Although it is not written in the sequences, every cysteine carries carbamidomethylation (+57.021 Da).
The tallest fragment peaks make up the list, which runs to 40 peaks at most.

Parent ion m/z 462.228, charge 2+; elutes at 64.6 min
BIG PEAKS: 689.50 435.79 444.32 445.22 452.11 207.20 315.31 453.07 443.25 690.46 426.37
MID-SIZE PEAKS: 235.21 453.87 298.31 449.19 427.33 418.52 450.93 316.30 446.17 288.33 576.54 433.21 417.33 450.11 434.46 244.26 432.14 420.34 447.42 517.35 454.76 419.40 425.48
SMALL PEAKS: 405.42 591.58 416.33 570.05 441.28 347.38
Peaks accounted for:
y6: 689.50
a2: 207.20
y6 M+1: 690.46
b2: 235.21
y4: 517.35
Putative peptide: SFGDLQEK
Confidence in the match: tentative
Other contenders: n/a
Measured neutral mass: 922.441 Da

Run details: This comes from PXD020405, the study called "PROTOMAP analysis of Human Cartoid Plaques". Source organism: Homo sapiens. Recorded for this sample: material: carotid atherosclerotic plaque tissue; clinical group: carotid atherosclerosis; method: SDS-PAGE in-gel tryptic digest, label-free LC-MS/MS; fraction: gel band 6. Proteolysis was carried out with trypsin. Spectra were acquired by CID fragmentation. Low-resolution MS/MS; allow 0.5 m/z on fragment masses.